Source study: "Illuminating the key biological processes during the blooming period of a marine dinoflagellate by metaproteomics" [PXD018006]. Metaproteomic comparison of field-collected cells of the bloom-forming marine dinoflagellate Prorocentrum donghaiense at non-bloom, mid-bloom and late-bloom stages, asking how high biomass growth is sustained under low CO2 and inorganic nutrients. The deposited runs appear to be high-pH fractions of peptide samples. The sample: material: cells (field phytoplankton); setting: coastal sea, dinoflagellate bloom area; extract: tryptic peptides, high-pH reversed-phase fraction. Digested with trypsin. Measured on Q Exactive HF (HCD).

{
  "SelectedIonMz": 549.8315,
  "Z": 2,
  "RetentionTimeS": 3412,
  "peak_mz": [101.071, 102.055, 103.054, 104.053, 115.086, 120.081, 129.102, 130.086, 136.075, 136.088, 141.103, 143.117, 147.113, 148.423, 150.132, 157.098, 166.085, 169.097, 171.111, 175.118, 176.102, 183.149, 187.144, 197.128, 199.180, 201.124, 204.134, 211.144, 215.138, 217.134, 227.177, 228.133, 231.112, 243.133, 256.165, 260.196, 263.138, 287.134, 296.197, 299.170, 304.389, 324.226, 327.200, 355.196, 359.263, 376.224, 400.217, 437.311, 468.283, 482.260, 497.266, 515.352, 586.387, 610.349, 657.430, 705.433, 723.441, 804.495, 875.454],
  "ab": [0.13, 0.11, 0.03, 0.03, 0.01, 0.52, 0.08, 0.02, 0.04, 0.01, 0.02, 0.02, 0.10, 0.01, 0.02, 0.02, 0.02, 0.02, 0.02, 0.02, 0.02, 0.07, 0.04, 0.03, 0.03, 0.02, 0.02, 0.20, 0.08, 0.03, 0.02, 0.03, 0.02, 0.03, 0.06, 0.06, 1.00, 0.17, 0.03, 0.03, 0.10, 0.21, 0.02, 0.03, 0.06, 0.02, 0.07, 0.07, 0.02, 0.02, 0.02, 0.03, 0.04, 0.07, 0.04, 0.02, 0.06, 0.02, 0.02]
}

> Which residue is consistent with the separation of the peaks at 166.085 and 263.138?
The step is 97.053; proline (P) has residue mass 97.053 and matches it.

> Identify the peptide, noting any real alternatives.
1. TGQIPLILPF 0.99

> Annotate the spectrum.
101.071 -> imm Q, 120.081 -> imm F, 166.085 -> y(1), 183.149 -> internal IP-CO, 211.144 -> internal IP, 263.138 -> y(2), 287.134 -> b(3), 299.170 -> internal GQI, 324.226 -> internal IPL, 376.224 -> y(3), 400.217 -> b(4), 437.311 -> internal IPLI, 497.266 -> b(5), 610.349 -> b(6), 705.433 -> b(7)-H2O, 723.441 -> b(7)

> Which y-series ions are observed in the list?
y1, y2 and y3.

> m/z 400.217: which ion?
m/z 400.217: b(4), the first 4 residues (TGQI), charge 1+.